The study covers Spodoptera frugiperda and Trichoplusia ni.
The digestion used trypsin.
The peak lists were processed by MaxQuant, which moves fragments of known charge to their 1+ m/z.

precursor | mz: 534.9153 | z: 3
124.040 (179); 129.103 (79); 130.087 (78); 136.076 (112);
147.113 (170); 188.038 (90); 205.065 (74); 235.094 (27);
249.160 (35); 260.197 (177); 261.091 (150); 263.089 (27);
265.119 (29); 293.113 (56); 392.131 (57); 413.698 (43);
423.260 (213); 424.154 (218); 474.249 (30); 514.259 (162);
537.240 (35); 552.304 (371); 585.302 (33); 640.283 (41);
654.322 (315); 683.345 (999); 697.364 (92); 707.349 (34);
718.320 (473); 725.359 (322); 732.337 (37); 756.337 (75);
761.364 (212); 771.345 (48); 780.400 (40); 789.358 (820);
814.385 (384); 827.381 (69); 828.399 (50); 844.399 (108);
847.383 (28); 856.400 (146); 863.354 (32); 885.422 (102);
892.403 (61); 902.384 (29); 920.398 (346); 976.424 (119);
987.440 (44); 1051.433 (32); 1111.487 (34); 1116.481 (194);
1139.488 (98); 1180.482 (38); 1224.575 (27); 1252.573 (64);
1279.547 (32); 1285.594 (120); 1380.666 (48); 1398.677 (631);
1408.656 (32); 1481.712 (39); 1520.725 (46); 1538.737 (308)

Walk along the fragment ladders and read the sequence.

With a charge of 3+, the precursor at m/z 534.9153 amounts to 1601.724 Da as a neutral molecule.

Here is the y series, read from the C-terminus and starting from water plus a proton (19.018):
y1 147.113: +128.095 = K
y2 260.197: +113.084 = L/I
y3 423.260: +163.063 = Y
y4 552.304: +129.044 = E
y5 683.345: +131.041 = M
y6 814.385: +131.040 = M
y7 885.422: +71.037 = A
y(n) 1285.594: +400.172 = residues not identified by this step
y(n) 1398.677: +113.083 = L/I
From the last y ion to the whole peptide (MH+): 204.05 = a gap that fits G + M(+15.99) (order open)

b-ion ladder, read starting at the N-terminus, from a single proton (1.007):
b2 205.065: +204.058 = a gap that fits G + M(+15.99) (order open)
b4 474.249: +269.184 = a gap that fits L/I + R (order open)
b6 718.320: +244.071 = a gap that fits D + E, or M(+15.99) + P (order open)
b7 789.358: +71.038 = A
b8 920.398: +131.040 = M
b9 1051.433: +131.035 = M
b10 1180.482: +129.049 = E
Whole peptide (MH+, less water) minus the last b ion: 404.24 = residues not identified by this step

b 474.249 plus y 1285.594 differs from the neutral mass plus two protons by 156.10 = R

Result: <204.058>LR<244.071>AMMEYLK, incomplete where a mass is shown. Leu and Ile weigh the same, so both are written L.

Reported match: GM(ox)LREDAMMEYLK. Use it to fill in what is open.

GM(ox) accounts for the 204.058 gap (calc. 204.057).
ED accounts for the 244.071 gap (calc. 244.070).
The whole peptide comes to 1601.725 Da, against 1601.724 measured.

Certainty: 99%
Labelled peaks:
y(1) 147.113
y(2) 260.197
y(3) 423.260
y(4) 552.304
y(5) 683.345
y(6) 814.385
y(7) 885.422
y(10) 1285.594
y(11) 1398.677
b(2) 205.065
b(4) 474.249
b(6) 718.320
b(7) 789.358
b(8) 920.398
b(9) 1051.433
b(10) 1180.482
y(1)-H2O 129.103
y(1)-NH3 130.087
y(9)-H2O 1111.487
y(11)-H2O 1380.666
y(12)-CH4SO 1481.712
b(6)-CH4SO 654.322
b(7)-CH4SO 725.359
b(7)-H2O 771.345
b(8)-CH4SO 856.400
b(8)-H2O 902.384
b(9)-CH4SO 987.440
b(10)-CH4SO 1116.481
b(11)-CH4SO 1279.547
a(7) 761.364
a(8) 892.403
internal-MM-CO 235.094
internal-ME 261.091
internal-MM 263.089
internal-EY-CO 265.119
internal-EY 293.113
internal-MME 392.131
internal-MEY 424.154
internal-LRED 514.259
internal-MEYL 537.240
imm(Y) 136.076